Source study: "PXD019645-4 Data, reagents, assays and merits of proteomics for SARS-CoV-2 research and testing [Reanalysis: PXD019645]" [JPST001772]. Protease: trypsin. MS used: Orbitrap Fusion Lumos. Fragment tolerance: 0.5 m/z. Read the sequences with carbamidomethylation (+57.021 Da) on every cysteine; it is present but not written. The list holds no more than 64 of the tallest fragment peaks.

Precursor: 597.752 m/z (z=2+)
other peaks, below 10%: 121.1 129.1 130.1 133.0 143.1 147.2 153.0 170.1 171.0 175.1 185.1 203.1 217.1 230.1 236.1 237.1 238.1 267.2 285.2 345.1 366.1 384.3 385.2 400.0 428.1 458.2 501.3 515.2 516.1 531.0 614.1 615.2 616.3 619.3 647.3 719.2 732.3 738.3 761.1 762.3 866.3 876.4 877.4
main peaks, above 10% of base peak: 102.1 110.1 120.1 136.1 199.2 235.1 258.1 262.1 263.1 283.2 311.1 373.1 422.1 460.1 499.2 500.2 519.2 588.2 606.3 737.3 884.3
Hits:
  YFFMSPCDK 99%
Molecular formula: C55H75N11O15S2 | Monoisotopic mass: 1193.4886 Da | Bond coverage: 7 of 8 | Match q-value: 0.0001 | Order taken from the database: Y1-F2
Peak assignments: {"283.2": "a2", "519.2": "y4", "120.1": "imm(F)", "884.3": "y7", "606.3": "y5", "311.1": "b2", "737.3": "y6", "422.1": "y3", "262.1": "y2", "130.1": "y1-17", "458.2": "b3", "129.1": "y1-18", "738.3": "y6+i", "866.3": "y7-18", "719.2": "y6-18", "147.2": "y1"}